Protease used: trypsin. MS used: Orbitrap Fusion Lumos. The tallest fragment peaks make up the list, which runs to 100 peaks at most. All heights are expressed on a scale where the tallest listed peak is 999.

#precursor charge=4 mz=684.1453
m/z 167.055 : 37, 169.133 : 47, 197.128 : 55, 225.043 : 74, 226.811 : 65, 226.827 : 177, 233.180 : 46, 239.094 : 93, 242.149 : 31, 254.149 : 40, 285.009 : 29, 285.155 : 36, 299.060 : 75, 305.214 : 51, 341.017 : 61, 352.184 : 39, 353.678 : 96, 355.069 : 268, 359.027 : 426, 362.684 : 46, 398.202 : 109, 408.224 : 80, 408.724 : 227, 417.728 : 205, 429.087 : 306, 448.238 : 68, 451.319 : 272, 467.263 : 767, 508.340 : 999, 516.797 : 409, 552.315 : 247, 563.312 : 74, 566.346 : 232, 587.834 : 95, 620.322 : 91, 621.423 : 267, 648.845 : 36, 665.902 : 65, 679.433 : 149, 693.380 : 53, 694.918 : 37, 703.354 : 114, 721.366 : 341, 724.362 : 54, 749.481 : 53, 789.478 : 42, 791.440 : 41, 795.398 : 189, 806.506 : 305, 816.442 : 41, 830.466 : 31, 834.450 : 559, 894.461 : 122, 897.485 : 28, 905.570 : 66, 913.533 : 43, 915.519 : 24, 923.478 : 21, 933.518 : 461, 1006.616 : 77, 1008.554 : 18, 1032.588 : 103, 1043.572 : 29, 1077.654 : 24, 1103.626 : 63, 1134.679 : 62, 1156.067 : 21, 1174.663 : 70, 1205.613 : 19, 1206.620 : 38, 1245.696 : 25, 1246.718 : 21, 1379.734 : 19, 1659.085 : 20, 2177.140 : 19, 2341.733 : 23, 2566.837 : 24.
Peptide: (+304.21)-EGETLVVAAATGPVGATVGQIGK(+304.21) - near certain
Elemental formula: C108[13C]14H207N27[15N]4O38
Precursor error: -1.8 ppm
Bonds covered: 18 of 22
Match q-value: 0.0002
Observed mass: 2732.552 Da
Residues the ladder does not order: E1-E3, T11-G12, P13-V14
Fragment annotation: {"169.133": "internal-PV-CO", "197.128": "internal-PV", "242.149": "internal-QI", "254.149": "internal-GPV", "285.155": "internal-VGQ", "305.214": "intact tag", "451.319": "y1", "508.340": "y2", "620.322": "b3", "621.423": "y3", "665.902": "y11^2", "703.354": "b4-H2O", "721.366": "b4", "749.481": "y4", "789.478": "y5-NH3", "806.506": "y5", "816.442": "b5-H2O", "834.450": "b5", "905.570": "y6", "933.518": "b6", "1006.616": "y7", "1032.588": "b7", "1077.654": "y8", "1103.626": "b8", "1134.679": "y9", "1174.663": "b9", "1245.696": "b10"}
Apparently also in the isolation window: (+304.21)-GM(+15.99)ASGAVIESFLDK(+304.21)/3 at m/z 683.71, with y2 566.346, y3 679.433, b5 724.362, b6 795.398, b7 894.461, y5 913.533